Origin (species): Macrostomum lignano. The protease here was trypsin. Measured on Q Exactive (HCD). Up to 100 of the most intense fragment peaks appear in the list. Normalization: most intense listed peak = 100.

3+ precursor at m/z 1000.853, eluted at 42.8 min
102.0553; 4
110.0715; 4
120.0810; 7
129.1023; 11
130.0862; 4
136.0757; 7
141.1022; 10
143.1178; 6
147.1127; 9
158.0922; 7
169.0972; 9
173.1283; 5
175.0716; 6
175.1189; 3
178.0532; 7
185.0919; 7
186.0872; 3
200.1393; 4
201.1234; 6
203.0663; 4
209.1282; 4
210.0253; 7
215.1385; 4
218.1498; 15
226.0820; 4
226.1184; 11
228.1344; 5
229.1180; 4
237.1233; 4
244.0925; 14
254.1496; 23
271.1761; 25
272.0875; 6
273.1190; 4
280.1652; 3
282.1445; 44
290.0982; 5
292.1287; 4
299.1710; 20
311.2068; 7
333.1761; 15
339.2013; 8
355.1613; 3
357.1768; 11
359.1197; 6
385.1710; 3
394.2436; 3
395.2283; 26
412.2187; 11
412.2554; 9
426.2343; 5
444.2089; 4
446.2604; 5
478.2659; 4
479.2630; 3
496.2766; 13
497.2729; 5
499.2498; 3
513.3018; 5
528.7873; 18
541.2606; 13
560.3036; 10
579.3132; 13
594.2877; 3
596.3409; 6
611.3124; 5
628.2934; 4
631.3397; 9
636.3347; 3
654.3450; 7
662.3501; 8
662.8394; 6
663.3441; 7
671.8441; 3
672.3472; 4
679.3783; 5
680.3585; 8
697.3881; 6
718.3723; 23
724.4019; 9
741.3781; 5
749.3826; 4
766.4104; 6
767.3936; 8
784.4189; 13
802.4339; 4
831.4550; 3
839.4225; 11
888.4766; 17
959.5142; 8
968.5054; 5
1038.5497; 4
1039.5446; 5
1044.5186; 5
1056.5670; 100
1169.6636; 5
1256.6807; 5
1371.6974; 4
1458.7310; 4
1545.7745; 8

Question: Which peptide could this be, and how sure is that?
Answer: [Carbamidomethyl]-QILTTTSPSLNELSSDSLPAGLSANIDAK
Est. probability: 0.90
Other contenders: -

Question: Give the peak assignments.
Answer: 102.0553 [immonium E] | 129.1023 [y1-H2O] | 130.0862 [y1-NH3] | 141.1022 [int. PA-CO] | 147.1127 [y1] | 158.0922 [a1] | 169.0972 [int. PA] | 175.0716 [int. SS] | 185.0919 [int. SP] | 186.0872 [b1] | 200.1393 [y2-H2O] | 201.1234 [y2-NH3] | 203.0663 [int. SD] | 215.1385 [int. LT] | 218.1498 [y2] | 226.0820 [int. NE-H2O] | 226.1184 [int. PAG] | 228.1344 [int. LN] | 229.1180 [int. ID] | 244.0925 [int. NE] | 271.1761 [a2] | 272.0875 [int. SSD-H2O] | 273.1190 [int. SAN] | 282.1445 [b2-NH3] | 290.0982 [int. SSD] | 299.1710 [b2] | 333.1761 [y3] | 339.2013 [int. LPAG] | 357.1768 [int. LNE] | 394.2436 [b3-H2O] | 395.2283 [b3-NH3] | 412.2187 [int. PSLN] | 412.2554 [b3] | 426.2343 [int. PAGLS] | 444.2089 [int. SLNE] | 446.2604 [y4] | 496.2766 [b4-NH3] | 497.2729 [int. PAGLSA] | 513.3018 [b4] | 528.7873 [y11 2+] | 541.2606 [int. PSLNE] | 560.3036 [y5] | 596.3409 [b5-H2O] | 631.3397 [y6] | 654.3450 [int. PSLNEL] | 697.3881 [b6-H2O] | 718.3723 [y7] | 784.4189 [b7-H2O] | 802.4339 [b7] | 831.4550 [y8] | 888.4766 [y9] | 959.5142 [y10] | 968.5054 [b9-H2O] | 1038.5497 [y11-H2O] | 1039.5446 [y11-NH3] | 1056.5670 [y11] | 1256.6807 [y13] | 1371.6974 [y14] | 1458.7310 [y15] | 1545.7745 [y16]

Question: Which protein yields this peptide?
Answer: VWFD domain-containing protein (A0A1I8H5S9), residues 2102 to 2130 (not unique: other genes encoding it, 3).

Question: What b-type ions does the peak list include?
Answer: b1, b2, b3, b4 and b7.

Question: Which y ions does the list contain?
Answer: y1, y2, y3, y4, y5, y6, y7, y8, y9, y10, y11, y13, y14, y15 and y16.